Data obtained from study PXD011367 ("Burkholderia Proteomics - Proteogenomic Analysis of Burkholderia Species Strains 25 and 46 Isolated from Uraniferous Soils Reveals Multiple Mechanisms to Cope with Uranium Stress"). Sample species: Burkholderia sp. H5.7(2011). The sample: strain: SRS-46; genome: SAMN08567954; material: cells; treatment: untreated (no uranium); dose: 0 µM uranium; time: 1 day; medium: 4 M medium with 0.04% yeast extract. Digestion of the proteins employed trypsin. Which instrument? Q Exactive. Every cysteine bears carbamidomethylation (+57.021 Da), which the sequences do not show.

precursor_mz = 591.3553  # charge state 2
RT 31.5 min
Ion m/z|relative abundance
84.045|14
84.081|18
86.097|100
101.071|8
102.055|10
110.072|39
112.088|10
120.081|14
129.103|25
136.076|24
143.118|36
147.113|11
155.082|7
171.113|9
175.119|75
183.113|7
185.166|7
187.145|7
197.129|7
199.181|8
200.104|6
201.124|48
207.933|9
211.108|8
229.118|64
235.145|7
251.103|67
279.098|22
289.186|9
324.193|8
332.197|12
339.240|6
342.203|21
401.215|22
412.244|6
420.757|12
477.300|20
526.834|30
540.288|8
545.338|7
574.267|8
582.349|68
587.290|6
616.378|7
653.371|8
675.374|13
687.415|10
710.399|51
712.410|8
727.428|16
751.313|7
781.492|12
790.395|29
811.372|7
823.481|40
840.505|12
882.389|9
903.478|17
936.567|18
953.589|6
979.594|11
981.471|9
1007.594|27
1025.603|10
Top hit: EVILGLRPER [99%]
PTMs: none | Chemical formula: C52H92N16O15 | Calculated monoisotopic mass: 1180.6928 Da | Precursor error: +2.7 ppm | Intensity explained: 62% | Precursor neutral mass: 1180.696 Da | Order taken from the database: G5-R7, P8-E9
Labelled peaks: 86.10 imm L/I | 175.12 y1 | 582.35 precursor-H2O^2 | 229.12 b2 | 710.40 y6-NH3 | 201.12 a2 | 823.48 y7-NH3 | 143.12 int. LG-CO | 526.83 y9^2 | 1007.59 b9 | 401.22 y3 | 342.20 b3 | 477.30 y8^2 | 936.57 y8-NH3 | 727.43 y6 | 84.05 imm E-H2O | 420.76 y7^2 | 840.51 y7 | 781.49 b7 | 979.59 a9 | 102.06 a1 | 112.09 imm R-NH3 | 171.11 int. LG | 540.29 y4-NH3 | 211.11 b2-H2O | 324.19 b3-H2O | 653.37 y5-NH3 | 412.24 y7-NH3^2 | 953.59 y8